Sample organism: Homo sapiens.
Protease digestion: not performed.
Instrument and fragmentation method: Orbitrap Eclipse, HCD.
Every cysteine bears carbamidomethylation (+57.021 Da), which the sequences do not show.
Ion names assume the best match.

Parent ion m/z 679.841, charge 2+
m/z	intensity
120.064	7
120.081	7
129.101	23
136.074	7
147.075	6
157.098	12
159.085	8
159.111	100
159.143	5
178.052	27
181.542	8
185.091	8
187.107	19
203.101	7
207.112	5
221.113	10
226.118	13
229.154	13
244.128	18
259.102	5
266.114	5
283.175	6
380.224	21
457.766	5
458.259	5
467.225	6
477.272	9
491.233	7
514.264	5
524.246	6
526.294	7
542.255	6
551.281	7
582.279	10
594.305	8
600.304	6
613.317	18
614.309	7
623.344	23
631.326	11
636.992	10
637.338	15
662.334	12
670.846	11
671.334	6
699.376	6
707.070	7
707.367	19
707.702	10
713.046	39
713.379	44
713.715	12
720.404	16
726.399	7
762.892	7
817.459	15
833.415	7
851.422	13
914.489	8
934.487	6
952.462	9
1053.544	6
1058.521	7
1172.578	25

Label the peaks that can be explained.
y1 at 120.064; y2 at 221.113; y5 at 613.317; y6 at 726.399; y8 at 914.489; y10 at 1058.521; y12 at 1172.578; b2 at 187.107; b3 at 244.128; y2-H2O at 203.101; b3-H2O at 226.118; a2 at 159.111; precursor-H2O++ at 670.846; precursor-NH3++ at 671.334; internal-GGGS at 259.102; imm Y at 136.074

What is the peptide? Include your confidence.
SVGGGSSTIKYTTT (near certain)

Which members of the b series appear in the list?
b2 and b3.

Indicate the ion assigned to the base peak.
m/z 159.111 is due to a2, that is, the first 2 residues (SV), charge 1+, minus CO.

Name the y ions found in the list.
y1, y2, y5, y6, y8, y10 and y12.

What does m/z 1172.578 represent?
Identity of m/z 1172.578: y12 - the last 12 residues (GGGSSTIKYTTT), charge 1+.